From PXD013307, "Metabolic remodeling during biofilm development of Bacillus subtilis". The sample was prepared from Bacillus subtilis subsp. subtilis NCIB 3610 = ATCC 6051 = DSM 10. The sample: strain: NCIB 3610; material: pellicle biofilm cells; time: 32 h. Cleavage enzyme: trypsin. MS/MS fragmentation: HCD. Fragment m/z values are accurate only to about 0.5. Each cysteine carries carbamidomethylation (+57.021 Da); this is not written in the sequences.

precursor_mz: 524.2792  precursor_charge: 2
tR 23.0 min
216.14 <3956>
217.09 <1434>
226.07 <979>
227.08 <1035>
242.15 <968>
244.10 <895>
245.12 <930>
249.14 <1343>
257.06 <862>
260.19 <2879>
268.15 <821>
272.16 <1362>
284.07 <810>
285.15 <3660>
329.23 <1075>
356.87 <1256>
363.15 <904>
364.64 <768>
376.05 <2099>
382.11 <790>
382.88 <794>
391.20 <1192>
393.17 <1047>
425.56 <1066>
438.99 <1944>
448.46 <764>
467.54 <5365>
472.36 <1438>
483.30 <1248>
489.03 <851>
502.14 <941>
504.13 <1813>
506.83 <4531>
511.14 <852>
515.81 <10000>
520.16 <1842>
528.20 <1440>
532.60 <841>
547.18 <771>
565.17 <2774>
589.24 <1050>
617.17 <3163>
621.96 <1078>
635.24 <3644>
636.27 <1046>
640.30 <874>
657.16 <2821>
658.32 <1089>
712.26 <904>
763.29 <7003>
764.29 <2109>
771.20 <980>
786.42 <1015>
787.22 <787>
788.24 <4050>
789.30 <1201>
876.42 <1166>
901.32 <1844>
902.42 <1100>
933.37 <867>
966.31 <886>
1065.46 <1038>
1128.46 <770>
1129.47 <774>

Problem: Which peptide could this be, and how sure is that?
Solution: NGIKDEMIK
Probability: 99%

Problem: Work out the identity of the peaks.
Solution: y(2)-H2O = 242.15 | a(3) = 257.06 | y(2) = 260.19 | b(3) = 285.15 | b(6)++ = 329.23 | y(6)++ = 382.11 | y(3) = 391.20 | y(8)++ = 467.54 | y(4)-H2O = 502.14 | b(5)-NH3 = 511.14 | y(4) = 520.16 | b(5) = 528.20 | y(5) = 635.24 | y(5) iso1 = 636.27 | b(6) = 657.16 | b(6) iso1 = 658.32 | y(6) = 763.29 | y(6) iso1 = 764.29 | b(7)-NH3 = 771.20 | b(7) = 788.24 | b(7) iso1 = 789.30 | y(7) = 876.42 | b(8) = 901.32 | b(8) iso1 = 902.42 | y(8) = 933.37

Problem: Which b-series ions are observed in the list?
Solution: b3, b5, b6, b7 and b8.

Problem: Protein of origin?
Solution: Type II restriction enzyme BsuMI component YdiS (ydiS, O34885), residues 184 to 192.